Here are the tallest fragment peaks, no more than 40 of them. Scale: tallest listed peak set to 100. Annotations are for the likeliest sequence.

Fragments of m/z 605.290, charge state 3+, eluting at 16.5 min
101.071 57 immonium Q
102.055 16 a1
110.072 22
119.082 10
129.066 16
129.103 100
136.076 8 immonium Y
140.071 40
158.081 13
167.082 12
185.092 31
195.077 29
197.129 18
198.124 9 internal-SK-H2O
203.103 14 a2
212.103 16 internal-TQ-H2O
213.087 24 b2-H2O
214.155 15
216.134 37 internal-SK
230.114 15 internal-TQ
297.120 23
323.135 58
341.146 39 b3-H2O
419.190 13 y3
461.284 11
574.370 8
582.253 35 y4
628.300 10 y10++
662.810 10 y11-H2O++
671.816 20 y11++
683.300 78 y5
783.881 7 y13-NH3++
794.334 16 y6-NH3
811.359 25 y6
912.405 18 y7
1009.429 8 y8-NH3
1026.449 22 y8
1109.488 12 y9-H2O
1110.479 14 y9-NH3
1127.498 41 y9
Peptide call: ETQISKTNTQTYREN[+0.9840]
Estimated probability: 0.99
Modifications: deamidation on N15
Calculated mass: 1812.8490 Da
Bonds covered: 9 of 14
Observed mass: 1812.848 Da
Stretches of unproven order: E1-I4, R13-N15

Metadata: Biological source: Homo sapiens. The study asks why the celiac disease associated HLA-DQ variants DQ2.5, DQ2.2 and DQ7.5 carry different disease risks by comparing the self-peptides they present. HLA-DQ molecules were affinity purified from nine EBV-transformed B-lymphoblastoid cell lines, three per DQ type, and the bound peptides were eluted. Each cell line had two biological experiments, each run in triplicate by LC-MS/MS, for label-free relative quantification and binding motif analysis. Recorded for this sample: strain: EBV-transformed B-lymphoblastoid cell line; material: cells; medium: RPMI with 10% fetal calf serum; extract: HLA-DQ bound peptides, anti-DQ affinity purification and acid elution; method: nano-LC C18, Q Exactive data-dependent acquisition, positive mode. Fragmentation by HCD.